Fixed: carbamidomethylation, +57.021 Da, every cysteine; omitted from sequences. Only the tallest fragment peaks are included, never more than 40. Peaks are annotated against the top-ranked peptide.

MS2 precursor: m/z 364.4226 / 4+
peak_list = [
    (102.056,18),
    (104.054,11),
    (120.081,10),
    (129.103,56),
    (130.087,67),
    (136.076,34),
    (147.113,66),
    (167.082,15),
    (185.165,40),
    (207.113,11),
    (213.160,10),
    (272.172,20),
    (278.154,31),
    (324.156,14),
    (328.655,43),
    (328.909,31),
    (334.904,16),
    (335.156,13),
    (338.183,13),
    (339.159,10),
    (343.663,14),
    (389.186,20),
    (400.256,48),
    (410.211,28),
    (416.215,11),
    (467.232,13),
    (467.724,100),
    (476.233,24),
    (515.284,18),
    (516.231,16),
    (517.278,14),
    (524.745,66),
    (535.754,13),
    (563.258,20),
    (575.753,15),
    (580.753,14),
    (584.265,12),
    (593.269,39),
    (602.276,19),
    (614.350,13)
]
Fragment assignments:
ion	m/z
Imm-E	102.056
Imm-M	104.054
y1-H2O	129.103
y1-NH3	130.087
Imm-Y	136.076
y1	147.113
y2	278.154
y3-H2O	389.186
b6++	410.211
b7++	467.724
b8-NH3++	516.231
b8++	524.745
b9-NH3++	580.753
Shortlist:
#1 DDRIRYDNEMK: confident, 99%
Molecular formula: C59H95N19O22S | Mass error: -0.5 ppm | Bonds covered: 5 of 10 | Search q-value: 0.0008 | Protein match: Transcription factor A, mitochondrial (Tfam, P40630) | Location: 205-215 | Observed mass: 1453.661 Da

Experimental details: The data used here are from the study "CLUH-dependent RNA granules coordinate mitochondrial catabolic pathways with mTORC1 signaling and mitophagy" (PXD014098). The sample derives from Mus musculus. Recorded for this sample: material: primary hepatocytes; genotype: liver-specific Cluh knockout. Proteolysis: trypsin. The spectra come from Q Exactive, and fragmentation was by HCD.